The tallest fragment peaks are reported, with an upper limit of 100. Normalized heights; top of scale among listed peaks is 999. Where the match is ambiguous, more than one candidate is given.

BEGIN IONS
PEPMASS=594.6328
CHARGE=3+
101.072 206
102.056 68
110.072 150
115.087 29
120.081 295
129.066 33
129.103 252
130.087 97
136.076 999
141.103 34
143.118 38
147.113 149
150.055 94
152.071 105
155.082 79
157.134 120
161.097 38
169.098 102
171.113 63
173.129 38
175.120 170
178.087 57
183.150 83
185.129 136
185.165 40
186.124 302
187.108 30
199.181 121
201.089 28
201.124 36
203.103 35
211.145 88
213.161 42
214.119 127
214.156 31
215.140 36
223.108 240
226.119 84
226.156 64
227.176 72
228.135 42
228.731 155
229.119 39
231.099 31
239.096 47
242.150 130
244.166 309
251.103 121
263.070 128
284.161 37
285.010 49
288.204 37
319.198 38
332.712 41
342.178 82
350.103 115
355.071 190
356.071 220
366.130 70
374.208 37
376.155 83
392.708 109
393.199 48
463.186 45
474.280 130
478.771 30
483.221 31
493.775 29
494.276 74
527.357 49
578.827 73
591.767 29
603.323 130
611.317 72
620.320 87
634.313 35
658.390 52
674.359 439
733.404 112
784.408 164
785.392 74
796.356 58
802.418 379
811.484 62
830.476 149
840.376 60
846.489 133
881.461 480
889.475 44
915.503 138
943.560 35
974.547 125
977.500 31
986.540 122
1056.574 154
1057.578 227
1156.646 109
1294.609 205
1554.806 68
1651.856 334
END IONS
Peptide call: YSDM(+15.99)IVAAIQAEK(+57.02)NR - fair, 70%
Observed mass: 1780.877 Da
Marked peaks: 175.120 y1 +R | 474.280 y3 +K(+57.02)N | 603.323 y4 +E | 674.359 y5 +A | 802.418 y6 +Q | 915.503 y7 +I | 986.540 y8 +A | 493.775 y8²⁺ | 1057.578 y9 +A | 1156.646 y10 +V | 578.827 y10²⁺ | 251.103 b2 +YS | 366.130 b3 +D | 796.356 b7 | 784.408 y6-H2O | 785.392 y6-NH3 | 392.708 y6-H2O²⁺ | 393.199 y6-NH3²⁺ | 223.108 a2 | 242.150 int VAA | 350.103 int SDM(+15.99) | 376.155 int DM(+15.99)I | 463.186 int SDM(+15.99)I | 101.072 Imm-Q | 102.056 Imm-E | 136.076 Imm-Y

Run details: The analysed material came from Mus musculus. Protease: trypsin. Source instrument: Q Exactive HF. Note that fragments of known charge are reported as if singly charged.